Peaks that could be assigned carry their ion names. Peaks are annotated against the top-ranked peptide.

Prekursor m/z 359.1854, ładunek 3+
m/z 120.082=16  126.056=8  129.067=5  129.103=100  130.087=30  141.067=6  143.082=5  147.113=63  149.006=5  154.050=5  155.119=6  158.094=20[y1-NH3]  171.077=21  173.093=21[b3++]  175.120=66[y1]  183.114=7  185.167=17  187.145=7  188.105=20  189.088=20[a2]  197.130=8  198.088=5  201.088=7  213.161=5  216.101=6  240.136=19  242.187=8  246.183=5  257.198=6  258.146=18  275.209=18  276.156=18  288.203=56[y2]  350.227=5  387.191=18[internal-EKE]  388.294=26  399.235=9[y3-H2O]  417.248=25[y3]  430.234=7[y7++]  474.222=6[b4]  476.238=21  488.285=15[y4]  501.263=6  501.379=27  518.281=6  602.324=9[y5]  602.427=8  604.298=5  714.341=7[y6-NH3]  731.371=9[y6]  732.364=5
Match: SEKENAEIR (prob. 99%)
Modifications: none
Calculated mass: 1074.5306 Da
Precursor mass error: +3.5 ppm
Matched intensity: 34%
Species: Arabidopsis thaliana
Neutral mass: 1074.534 Da

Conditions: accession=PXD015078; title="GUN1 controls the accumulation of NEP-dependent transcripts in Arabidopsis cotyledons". The sample was sourced from Arabidopsis thaliana. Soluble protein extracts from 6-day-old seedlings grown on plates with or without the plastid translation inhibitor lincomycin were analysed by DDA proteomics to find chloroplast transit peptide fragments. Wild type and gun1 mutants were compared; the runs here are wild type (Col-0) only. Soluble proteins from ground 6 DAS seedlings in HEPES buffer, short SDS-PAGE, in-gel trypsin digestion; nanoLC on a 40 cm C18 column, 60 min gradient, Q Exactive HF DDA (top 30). Experimental condition: strain: Col-0; genotype: wild type; material: seedlings (cotyledons); treatment: none (no lincomycin); time: 6 days after sowing; extract: soluble protein fraction. Digestion was done with trypsin.